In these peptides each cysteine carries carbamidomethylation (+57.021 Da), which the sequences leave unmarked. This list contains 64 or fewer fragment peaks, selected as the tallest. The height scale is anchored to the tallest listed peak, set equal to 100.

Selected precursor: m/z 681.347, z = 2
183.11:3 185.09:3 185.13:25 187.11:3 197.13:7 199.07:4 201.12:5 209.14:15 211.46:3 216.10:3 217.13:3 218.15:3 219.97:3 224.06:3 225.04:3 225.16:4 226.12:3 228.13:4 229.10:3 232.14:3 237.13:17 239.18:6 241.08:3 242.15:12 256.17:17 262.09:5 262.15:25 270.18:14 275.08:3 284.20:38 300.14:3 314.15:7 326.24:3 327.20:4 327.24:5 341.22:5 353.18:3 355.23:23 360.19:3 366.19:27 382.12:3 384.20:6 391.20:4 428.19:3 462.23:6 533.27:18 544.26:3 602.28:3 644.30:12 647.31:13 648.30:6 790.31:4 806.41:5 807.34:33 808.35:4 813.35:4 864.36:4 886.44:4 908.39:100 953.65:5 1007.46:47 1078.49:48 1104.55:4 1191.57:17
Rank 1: VALAVTCNAAESR
P(correct): 0.99
Modifications: only the fixed ones; Calculated monoisotopic mass: 1360.6769 Da; Intensity explained: 65%; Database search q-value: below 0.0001; Source protein: Uncharacterized protein (LMXM_01_0540, E9AJE1); Residues: 212-224; Precursor neutral mass: 1360.679 Da
Annotated peaks: int(VT-H2O) at 183.11; int(AL) at 185.13; int(VT) at 201.12; int(ALA) at 256.17; int(TC) at 262.09; y2 at 262.15; int(CN) at 275.08; b3 at 284.20; a4 at 327.24; b4 at 355.23; y3 at 391.20; y4 at 462.23; y5 at 533.27; y6 at 647.31; y7-NH3 at 790.31; y7 at 807.34; y8 at 908.39; y9 at 1007.46; y10 at 1078.49; y11 at 1191.57

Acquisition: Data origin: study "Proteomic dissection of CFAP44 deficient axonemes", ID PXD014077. The sample comes from Leishmania mexicana MHOM/GT/2001/U1103. Sample conditions: strain: MHOM/GT/2001/U1103 Cas9 T7; material: flagellar skeletons (axonemes) of promastigotes; genotype: parental (Cas9 T7); extract: detergent- and salt-insoluble flagellar skeleton fraction. Proteolysis: trypsin. Fragmentation by HCD; spectra measured on Q Exactive.